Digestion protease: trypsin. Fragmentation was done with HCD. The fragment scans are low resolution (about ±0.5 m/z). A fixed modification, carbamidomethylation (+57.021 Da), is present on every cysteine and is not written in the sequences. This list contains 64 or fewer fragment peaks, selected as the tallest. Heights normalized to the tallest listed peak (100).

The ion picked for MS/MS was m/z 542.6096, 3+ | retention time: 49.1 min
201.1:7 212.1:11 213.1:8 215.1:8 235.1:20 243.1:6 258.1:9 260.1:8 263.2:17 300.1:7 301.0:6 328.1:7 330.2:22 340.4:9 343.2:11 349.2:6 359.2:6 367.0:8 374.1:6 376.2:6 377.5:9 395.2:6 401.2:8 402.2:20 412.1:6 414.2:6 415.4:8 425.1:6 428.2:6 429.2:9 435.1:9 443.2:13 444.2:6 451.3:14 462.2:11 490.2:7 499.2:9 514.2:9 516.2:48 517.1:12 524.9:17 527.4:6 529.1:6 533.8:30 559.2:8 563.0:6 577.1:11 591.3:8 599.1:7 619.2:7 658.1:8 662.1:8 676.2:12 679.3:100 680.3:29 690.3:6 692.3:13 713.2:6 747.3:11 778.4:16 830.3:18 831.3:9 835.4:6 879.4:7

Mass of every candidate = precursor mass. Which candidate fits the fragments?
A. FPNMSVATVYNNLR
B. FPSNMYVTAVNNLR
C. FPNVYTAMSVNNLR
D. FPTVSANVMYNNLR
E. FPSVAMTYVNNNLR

Option A. How many b and y ions does each candidate match? 13 for A, 8 for B, 4 for C, 6 for D and 4 for E.

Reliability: firm
Assigned peaks:
- 340.4: y(5)^2+
- 359.2: b(3)
- 374.1: b(7)^2+
- 402.2: y(3)
- 462.2: a(4)
- 490.2: b(4)
- 516.2: y(4)
- 517.1: y(4) isotope
- 559.2: b(5)-18
- 577.1: b(5)
- 676.2: b(6)
- 679.3: y(5)
- 680.3: y(5) isotope
- 747.3: b(7)
- 778.4: y(6)
- 830.3: b(8)-18
- 831.3: b(8)-18 isotope
- 879.4: y(7)